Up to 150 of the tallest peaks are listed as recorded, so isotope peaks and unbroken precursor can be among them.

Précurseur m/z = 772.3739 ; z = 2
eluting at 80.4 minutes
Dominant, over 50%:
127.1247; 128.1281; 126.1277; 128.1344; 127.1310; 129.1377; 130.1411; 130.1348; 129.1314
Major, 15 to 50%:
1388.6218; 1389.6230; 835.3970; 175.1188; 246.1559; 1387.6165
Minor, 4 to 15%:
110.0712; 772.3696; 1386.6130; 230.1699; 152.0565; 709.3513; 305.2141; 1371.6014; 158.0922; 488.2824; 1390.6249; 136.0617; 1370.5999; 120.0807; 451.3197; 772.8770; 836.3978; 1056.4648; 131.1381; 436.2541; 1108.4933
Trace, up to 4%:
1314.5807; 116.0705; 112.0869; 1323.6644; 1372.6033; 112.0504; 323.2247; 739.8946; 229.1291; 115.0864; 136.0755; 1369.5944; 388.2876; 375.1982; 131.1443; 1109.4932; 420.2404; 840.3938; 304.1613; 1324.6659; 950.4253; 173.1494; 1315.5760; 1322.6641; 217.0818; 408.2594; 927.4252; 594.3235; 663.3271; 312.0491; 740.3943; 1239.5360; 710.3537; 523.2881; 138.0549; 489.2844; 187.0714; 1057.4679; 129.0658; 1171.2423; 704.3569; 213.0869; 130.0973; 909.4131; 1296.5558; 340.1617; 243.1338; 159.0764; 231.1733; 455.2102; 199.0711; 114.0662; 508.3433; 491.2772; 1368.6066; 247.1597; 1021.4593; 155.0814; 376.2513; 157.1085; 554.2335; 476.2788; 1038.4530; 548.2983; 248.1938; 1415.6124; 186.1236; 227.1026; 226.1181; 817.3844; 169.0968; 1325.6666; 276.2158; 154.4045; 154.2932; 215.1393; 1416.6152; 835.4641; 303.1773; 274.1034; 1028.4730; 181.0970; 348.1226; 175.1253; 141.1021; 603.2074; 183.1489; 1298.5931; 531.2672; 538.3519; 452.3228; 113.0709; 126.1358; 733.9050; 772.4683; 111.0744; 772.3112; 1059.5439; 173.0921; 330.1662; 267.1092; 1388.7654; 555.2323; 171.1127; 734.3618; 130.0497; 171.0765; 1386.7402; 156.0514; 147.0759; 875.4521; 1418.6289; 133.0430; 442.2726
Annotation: 175.1188 [y1] | 246.1559 [y2] | 375.1982 [y3] | 488.2824 [y4] | 704.3569 [y6] | 835.3970 [y7] | 950.4253 [y8] | 1021.4593 [y9] | 1108.4933 [y10] | 436.2541 [b1] | 523.2881 [b2] | 594.3235 [b3] | 709.3513 [b4] | 840.3938 [b5] | 927.4252 [b6] | 1056.4648 [b7] | 1298.5931 [b9] | 157.1085 [y1-18] | 158.0922 [y1-17] | 229.1291 [y2-17] | 817.3844 [y7-18] | 909.4131 [b6-18] | 1038.4530 [b7-18] | 408.2594 [a1] | 1028.4730 [a7] | 772.3696 [prec(2+)] | 274.1034 [int. SAD] | 330.1662 [int. SEI] | 348.1226 [int. MSE] | 112.0869 [imm(R-17)] | 305.2141 [tag ion] | 126.1277 [tag reporter] | 126.1358 [tag reporter] | 127.1247 [tag reporter] | 127.1310 [tag reporter] | 128.1281 [tag reporter] | 128.1344 [tag reporter] | 129.1314 [tag reporter] | 129.1377 [tag reporter] | 130.1348 [tag reporter] | 130.1411 [tag reporter] | 131.1381 [tag reporter] | 131.1443 [tag reporter] | 247.1597 [y2 iso1] | 489.2844 [y4 iso1] | 710.3537 [b4 iso1] | 772.8770 [prec(2+) iso1] | 836.3978 [y7 iso1] | 1057.4679 [b7 iso1] | 1109.4932 [y10 iso1]
Call: (tmtpro)-MSADMSEIEAR 99%
Mods: a TMTpro tag on the N-terminus
Molecular formula: C56[13C]7H107N15[15N]2O23S2
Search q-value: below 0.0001
Source protein: Mitogen-activated protein kinase kinase kinase 7 (MAP3K7, O43318)
Position in protein: 388-398
Measured neutral mass: 1542.733 Da
Order taken from the database: none

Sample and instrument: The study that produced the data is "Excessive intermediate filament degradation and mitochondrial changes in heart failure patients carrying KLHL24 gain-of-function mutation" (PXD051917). Species: Homo sapiens. Protease for the digest: trypsin. Fragmentation was carried out by HCD, with Orbitrap Exploris 480 as the instrument.